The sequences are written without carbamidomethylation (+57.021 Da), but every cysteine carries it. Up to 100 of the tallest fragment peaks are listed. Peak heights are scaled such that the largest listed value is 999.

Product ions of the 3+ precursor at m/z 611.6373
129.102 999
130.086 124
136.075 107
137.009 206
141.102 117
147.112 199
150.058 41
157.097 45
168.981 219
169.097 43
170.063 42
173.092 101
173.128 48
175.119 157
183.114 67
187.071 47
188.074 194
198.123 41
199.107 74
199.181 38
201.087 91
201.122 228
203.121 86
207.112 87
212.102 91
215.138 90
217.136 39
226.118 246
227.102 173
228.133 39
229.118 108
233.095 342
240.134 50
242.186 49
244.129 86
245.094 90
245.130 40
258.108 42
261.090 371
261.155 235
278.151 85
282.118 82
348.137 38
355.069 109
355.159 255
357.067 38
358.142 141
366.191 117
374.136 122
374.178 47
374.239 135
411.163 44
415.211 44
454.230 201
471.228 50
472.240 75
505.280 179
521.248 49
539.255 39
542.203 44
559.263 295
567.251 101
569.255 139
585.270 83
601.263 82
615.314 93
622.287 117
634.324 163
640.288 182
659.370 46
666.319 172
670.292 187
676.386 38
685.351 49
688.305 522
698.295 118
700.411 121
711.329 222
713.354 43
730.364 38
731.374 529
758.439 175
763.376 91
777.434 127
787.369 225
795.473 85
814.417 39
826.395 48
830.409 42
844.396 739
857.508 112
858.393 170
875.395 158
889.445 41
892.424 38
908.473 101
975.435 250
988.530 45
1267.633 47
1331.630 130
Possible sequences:
  MQ(deam)LKP(ox)MEINPEMLNK (0.50)
  MQ(deam)LKPM(ox)EINPEMLNK (0.45)
These differ only in where the modification sits.
Annotation for the first candidate:
| m/z | ion |
|---|---|
| 129.102 | y1-H2O |
| 130.086 | y1-NH3 |
| 147.112 | y1 |
| 233.095 | a2 |
| 244.129 | y2-NH3 |
| 261.090 | b2 |
| 261.155 | y2 |
| 358.142 | int PEM |
| 366.191 | y6^2 |
| 374.136 | int P(ox)ME |
| 374.239 | y3 |
| 454.230 | int EINP |
| 471.228 | int PEML |
| 505.280 | y4 |
| 585.270 | int PEMLN |
| 601.263 | int P(ox)MEIN |
| 615.314 | b5 |
| 634.324 | y5 |
| 666.319 | y11^2 |
| 730.364 | y12^2 |
| 731.374 | y6 |
| 875.395 | b7 |
| 1331.630 | y11 |

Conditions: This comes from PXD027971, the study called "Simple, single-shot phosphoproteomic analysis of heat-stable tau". Species in the dataset: Macaca mulatta and Rattus norvegicus. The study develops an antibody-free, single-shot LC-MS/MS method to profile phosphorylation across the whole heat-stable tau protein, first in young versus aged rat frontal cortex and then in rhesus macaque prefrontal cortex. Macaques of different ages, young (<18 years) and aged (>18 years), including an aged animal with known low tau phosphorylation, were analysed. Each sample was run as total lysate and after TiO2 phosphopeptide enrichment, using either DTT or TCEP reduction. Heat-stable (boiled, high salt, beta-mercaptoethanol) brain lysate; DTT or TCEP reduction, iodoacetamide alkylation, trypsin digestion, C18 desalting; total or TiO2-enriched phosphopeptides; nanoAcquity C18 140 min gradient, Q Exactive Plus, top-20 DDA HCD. Recorded for this sample: material: dorsolateral prefrontal cortex; time: 15.5 years of age; age group: young; extract: heat-stable fraction, total lysate (unenriched). Proteolysis: trypsin.